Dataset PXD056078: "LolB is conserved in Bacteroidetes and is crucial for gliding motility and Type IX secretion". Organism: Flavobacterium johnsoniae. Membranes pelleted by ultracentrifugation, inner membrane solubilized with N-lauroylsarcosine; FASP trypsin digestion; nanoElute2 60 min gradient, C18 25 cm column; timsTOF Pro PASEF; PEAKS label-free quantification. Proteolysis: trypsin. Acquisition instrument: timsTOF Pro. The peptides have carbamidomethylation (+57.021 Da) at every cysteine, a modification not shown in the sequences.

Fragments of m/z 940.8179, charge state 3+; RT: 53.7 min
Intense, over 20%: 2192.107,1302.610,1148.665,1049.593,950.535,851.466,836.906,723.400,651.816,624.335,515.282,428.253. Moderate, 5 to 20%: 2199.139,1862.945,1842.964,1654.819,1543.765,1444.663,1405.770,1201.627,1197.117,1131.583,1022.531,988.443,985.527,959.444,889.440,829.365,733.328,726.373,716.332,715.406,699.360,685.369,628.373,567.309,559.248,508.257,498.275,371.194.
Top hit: TLNVSLSEDTNQLQEVVVQVGYGTVK
Chance of being right: 90%
Mods: none; Elemental formula: C122H202N32O44; Intensity explained: 57%; Bond coverage: 14 of 25; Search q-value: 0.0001; Protein match: Iron complex outermembrane recepter protein (SAMN05444388_101540, A0A1M5GRV9); Location: 90-115; Taxon: Flavobacterium johnsoniae; Order not fixed by the main ion series: T1-V4, E8-Q12, Y22-K26
Assigned peaks: {"567.309": "y5", "624.335": "y6", "723.400": "y7", "851.466": "y8", "950.535": "y9", "1049.593": "y10", "1148.665": "y11", "1405.770": "y13", "1197.117": "y22++", "428.253": "b4", "515.282": "b5", "628.373": "b6", "715.406": "b7", "1302.610": "b12", "1543.765": "b14", "1654.819": "b15-H2O", "371.194": "LQE internal"}